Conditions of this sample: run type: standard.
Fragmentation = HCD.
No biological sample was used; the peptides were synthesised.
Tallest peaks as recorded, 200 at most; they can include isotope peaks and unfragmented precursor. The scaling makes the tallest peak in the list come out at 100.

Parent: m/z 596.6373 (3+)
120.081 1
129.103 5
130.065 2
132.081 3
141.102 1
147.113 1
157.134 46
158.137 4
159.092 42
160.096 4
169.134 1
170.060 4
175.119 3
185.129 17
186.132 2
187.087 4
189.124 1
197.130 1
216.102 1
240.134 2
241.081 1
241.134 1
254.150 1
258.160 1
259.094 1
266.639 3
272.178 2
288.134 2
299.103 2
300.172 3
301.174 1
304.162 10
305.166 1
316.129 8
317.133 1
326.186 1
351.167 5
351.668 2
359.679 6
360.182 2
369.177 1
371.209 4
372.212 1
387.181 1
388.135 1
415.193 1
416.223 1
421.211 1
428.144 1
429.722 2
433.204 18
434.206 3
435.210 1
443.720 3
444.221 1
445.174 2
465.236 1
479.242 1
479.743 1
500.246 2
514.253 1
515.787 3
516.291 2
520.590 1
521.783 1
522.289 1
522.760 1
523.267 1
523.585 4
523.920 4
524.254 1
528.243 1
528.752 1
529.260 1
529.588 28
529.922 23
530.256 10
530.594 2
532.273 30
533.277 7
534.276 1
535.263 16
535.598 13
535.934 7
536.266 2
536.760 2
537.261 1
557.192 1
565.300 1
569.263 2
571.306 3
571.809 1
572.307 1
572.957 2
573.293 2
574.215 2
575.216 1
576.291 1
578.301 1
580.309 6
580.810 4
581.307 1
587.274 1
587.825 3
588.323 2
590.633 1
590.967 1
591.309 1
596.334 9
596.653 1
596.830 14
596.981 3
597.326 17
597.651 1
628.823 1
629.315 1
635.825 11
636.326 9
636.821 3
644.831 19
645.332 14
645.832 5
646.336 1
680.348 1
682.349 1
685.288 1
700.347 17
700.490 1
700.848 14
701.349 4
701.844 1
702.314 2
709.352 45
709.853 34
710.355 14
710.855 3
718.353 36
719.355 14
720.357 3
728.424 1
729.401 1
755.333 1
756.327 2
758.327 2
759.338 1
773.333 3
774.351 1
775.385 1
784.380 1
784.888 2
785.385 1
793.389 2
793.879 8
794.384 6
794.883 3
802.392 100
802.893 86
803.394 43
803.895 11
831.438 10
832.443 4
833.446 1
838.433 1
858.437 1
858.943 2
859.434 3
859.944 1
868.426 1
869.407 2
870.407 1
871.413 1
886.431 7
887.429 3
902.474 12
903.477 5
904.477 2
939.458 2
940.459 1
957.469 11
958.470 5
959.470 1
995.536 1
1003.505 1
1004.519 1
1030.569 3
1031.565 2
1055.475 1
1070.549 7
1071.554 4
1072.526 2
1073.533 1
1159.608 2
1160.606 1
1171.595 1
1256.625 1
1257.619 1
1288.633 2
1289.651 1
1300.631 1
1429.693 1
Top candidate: ALWEEEKALWVEER
Assignment confidence: 99%
Precursor error: +0.6 ppm
Intensity explained: 79%
Bonds covered: 13 of 13
Measured neutral mass: 1786.890 Da
Peak labels:
y1 175.119
y2 304.162
y3 433.204
y4 532.273
y4²⁺ 266.639
y5 718.353
y5²⁺ 359.679
y6 831.438
y6²⁺ 416.223
y7 902.474
y8 1030.569
y8²⁺ 515.787
y9 1159.608
y9²⁺ 580.309
y10²⁺ 644.831
y11²⁺ 709.352
y12²⁺ 802.392
y12³⁺ 535.263
y13³⁺ 572.957
b2 185.129
b3 371.209
b4 500.246
b7 886.431
b7²⁺ 443.720
b8 957.469
b8²⁺ 479.242
b9 1070.549
b10 1256.625
b10²⁺ 628.823
y3-H2O 415.193
y5-H2O 700.347
y5-NH3²⁺ 351.167
y9-H2O²⁺ 571.306
y10-H2O²⁺ 635.825
y12-H2O²⁺ 793.389
y12-NH3²⁺ 793.879
b7-H2O 868.426
b7-NH3 869.407
b8-H2O 939.458
a2 157.134
a7 858.437
p-H2O³⁺ 590.633
p-NH3³⁺ 590.967
EE-H2O internal 241.081
EE internal 259.094
LW-CO internal 272.178
WE-CO internal 288.134
LW internal 300.172
WE internal 316.129
EEE internal 388.135
WEE internal 445.174
WEEE internal 574.215
imm(W) 159.092
a2 M+1 158.137
imm(W) M+1 160.096
b2 M+1 186.132
LW internal M+1 301.174
y2 M+1 305.166
WE internal M+1 317.133
y5-NH3²⁺ M+1 351.668
y5²⁺ M+1 360.182
b3 M+1 372.212
y3 M+1 434.206
y3 M+2 435.210
b7²⁺ M+1 444.221
b8²⁺ M+1 479.743
y8²⁺ M+1 516.291
y4 M+1 533.277
y4 M+2 534.276
y12³⁺ M+1 535.598
y12³⁺ M+2 535.934
y12³⁺ M+3 536.266
y9-H2O²⁺ M+1 571.809
y9-H2O²⁺ M+2 572.307
y13³⁺ M+1 573.293
WEEE internal M+1 575.216
y9²⁺ M+1 580.810
y9²⁺ M+2 581.307
y10-H2O²⁺ M+1 636.326
y10²⁺ M+1 645.332
y10²⁺ M+2 645.832
y10²⁺ M+3 646.336
y5-H2O M+1 701.349
y11²⁺ M+1 709.853
y11²⁺ M+2 710.355
y11²⁺ M+3 710.855
y5 M+1 719.355
y5 M+2 720.357
y12-NH3²⁺ M+1 794.384
y12-NH3²⁺ M+2 794.883
y12²⁺ M+1 802.893
y12²⁺ M+2 803.394
y12²⁺ M+3 803.895
y6 M+1 832.443
y6 M+2 833.446
b7-NH3 M+1 870.407
b7-NH3 M+2 871.413
b7 M+1 887.429
y7 M+1 903.477
y7 M+2 904.477
b8-H2O M+1 940.459
b8 M+1 958.470
b8 M+2 959.470
y8 M+1 1031.565
b9 M+1 1071.554
y9 M+1 1160.606
b10 M+1 1257.619